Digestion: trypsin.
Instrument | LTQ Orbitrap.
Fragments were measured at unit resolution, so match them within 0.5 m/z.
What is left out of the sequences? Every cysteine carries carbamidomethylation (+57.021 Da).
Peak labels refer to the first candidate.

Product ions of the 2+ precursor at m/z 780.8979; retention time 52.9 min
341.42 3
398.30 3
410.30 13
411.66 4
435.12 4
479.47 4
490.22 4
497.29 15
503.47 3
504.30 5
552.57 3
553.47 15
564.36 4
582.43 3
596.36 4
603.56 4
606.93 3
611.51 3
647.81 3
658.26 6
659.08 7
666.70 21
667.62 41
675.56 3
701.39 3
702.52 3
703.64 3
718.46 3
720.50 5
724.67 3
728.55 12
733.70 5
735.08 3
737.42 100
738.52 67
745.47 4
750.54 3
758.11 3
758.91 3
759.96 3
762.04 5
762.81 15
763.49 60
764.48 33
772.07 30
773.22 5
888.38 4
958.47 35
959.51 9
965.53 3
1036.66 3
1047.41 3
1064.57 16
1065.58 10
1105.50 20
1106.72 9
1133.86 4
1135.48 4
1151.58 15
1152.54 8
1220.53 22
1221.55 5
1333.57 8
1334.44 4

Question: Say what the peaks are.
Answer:
| m/z | ion |
|---|---|
| 410.30 | y3 |
| 497.29 | y4 |
| 596.36 | y5 |
| 958.47 | y8 |
| 1105.50 | y9 |
| 553.47 | y9²⁺ |
| 1220.53 | y10 |
| 1333.57 | y11 |
| 667.62 | y11²⁺ |
| 965.53 | b8 |
| 1064.57 | b9 |
| 1151.58 | b10 |
| 772.07 | precursor-H2O²⁺ |
| 959.51 | y8 13C |
| 1065.58 | b9 13C |
| 1152.54 | b10 13C |
| 1221.55 | y10 13C |
| 1334.44 | y11 13C |

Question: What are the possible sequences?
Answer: {"NILDFPQHVSPCK[Label:13C(6)]": "almost certain, 99%"}

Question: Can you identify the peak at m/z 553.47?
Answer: mz=553.47; ion=y9²⁺; description=the last 9 residues (FPQHVSPCK), charge 2+

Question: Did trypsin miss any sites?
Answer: Missed sites: 0.